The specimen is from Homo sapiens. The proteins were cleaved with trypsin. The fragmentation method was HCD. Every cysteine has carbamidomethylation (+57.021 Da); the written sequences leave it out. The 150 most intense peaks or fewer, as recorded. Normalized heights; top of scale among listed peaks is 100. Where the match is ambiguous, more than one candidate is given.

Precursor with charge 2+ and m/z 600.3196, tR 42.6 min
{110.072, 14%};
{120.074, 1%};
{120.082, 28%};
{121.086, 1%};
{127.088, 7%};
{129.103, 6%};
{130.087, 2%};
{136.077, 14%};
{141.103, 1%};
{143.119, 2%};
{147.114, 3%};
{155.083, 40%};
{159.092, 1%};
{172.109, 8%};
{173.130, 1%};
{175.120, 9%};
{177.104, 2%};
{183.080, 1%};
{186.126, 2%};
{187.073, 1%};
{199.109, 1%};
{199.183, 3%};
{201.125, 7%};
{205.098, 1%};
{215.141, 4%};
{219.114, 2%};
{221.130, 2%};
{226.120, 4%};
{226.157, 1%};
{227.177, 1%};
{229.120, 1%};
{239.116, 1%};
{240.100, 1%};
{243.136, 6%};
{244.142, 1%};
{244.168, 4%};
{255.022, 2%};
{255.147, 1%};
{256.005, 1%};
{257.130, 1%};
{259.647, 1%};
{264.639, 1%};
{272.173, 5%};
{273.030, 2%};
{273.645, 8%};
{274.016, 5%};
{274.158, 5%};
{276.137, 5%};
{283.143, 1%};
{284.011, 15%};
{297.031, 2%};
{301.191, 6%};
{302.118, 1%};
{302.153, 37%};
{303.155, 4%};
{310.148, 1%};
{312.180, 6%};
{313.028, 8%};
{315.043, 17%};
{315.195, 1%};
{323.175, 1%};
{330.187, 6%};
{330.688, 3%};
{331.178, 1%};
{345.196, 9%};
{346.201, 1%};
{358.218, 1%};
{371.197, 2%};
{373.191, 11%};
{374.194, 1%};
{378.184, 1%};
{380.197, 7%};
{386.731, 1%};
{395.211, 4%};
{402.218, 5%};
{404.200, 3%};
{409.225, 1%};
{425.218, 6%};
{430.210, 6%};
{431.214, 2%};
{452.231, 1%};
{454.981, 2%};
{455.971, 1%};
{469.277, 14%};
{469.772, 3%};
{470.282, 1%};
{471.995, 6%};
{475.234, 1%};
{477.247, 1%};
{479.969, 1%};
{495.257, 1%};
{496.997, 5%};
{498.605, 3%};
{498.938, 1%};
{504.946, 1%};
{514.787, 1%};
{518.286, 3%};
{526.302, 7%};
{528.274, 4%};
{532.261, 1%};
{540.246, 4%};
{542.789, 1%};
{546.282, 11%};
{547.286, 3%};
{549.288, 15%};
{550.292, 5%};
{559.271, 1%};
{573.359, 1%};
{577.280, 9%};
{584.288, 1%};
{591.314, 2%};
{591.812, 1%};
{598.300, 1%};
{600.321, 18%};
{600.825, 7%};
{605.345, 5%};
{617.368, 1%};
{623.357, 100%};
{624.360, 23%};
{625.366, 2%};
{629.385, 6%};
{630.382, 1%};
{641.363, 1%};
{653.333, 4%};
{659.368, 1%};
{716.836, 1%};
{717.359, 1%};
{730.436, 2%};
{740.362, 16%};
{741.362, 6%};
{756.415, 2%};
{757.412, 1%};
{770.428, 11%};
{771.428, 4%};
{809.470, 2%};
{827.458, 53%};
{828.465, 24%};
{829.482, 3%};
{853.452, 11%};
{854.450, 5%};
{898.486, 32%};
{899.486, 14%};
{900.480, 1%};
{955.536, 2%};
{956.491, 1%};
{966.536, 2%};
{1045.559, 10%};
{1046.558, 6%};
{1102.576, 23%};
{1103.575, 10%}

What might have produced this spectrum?
1. PGFAGFPGPAGPK | confident

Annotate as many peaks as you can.
120.08 [imm. F] | 121.09 [imm. F+i] | 127.09 [a2] | 129.10 [y1-H2O] | 130.09 [y1-NH3] | 147.11 [y1] | 155.08 [b2] | 177.10 [int GF-CO] | 205.10 [int GF] | 219.11 [int FA] | 226.12 [int GPA] | 226.16 [y2-H2O] | 244.17 [y2] | 274.16 [a3] | 276.14 [int GFA] | 283.14 [int GPAG] | 301.19 [y3] | 302.15 [b3] | 303.16 [b3+i] | 312.18 [y7(2+)] | 323.18 [int PGPA] | 345.20 [a4] | 346.20 [a4+i] | 373.19 [b4] | 374.19 [b4+i] | 380.20 [int PGPAG] | 402.22 [a5] | 430.21 [b5] | 431.21 [b5+i] | 469.28 [y5] | 470.28 [y5+i] | 477.25 [int PGPAGP] | 526.30 [y6] | 549.29 [a6] | 550.29 [a6+i] | 559.27 [b6-H2O] | 577.28 [b6] | 591.31 [p-H2O(2+)] | 591.81 [p-H2O(2+)+i] | 600.32 [p(2+)] | 600.83 [p(2+)+i] | 623.36 [y7] | 624.36 [y7+i] | 625.37 [y7+2i] | 770.43 [y8] | 771.43 [y8+i] | 827.46 [y9] | 828.47 [y9+i] | 898.49 [y10] | 899.49 [y10+i] | 1045.56 [y11] | 1046.56 [y11+i] | 1102.58 [y12] | 1103.58 [y12+i]

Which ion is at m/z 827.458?
Identity of m/z 827.458: y9 - the last 9 residues (GFPGPAGPK), charge 1+.

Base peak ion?
m/z 623.357 = y7; the last 7 residues (PGPAGPK), charge 1+.